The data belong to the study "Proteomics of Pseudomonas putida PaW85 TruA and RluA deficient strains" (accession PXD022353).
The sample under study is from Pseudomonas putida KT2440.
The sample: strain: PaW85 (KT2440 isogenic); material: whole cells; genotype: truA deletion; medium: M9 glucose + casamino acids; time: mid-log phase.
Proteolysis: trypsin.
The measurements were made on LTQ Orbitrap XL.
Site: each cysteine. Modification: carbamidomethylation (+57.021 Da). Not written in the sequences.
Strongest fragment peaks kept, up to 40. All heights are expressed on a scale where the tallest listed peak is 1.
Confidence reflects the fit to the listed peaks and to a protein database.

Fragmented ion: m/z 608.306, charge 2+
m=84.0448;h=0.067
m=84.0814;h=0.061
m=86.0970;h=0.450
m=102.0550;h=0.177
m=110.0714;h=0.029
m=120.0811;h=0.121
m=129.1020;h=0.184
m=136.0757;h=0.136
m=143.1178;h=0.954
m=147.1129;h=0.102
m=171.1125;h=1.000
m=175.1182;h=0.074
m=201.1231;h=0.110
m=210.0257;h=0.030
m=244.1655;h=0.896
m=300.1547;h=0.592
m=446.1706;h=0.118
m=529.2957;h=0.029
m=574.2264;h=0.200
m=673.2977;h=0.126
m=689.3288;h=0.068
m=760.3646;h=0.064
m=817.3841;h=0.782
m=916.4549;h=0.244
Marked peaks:
y1 +K: 147.1129
y2 +P: 244.1655
y5 +GLD: 529.2957
y6 +C: 689.3288
y7 +A: 760.3646
y8 +G: 817.3841
y9 +V: 916.4549
b2 +GL: 171.1125
b3 +E: 300.1547
y1-H2O: 129.1020
a2: 143.1178
CGLD internal: 446.1706
imm E-H2O: 84.0448
imm K-NH3: 84.0814
imm L/I: 86.0970
imm E: 102.0550
Interpretation: GLEVGACGLDPK
Match confidence: very strong
PTMs: only the fixed ones | Share of listed intensity explained: 88% | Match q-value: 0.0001 | Organism: Pseudomonas putida | Observed mass: 1214.597 Da | Residues the ladder does not order: G1-L2, G8-D10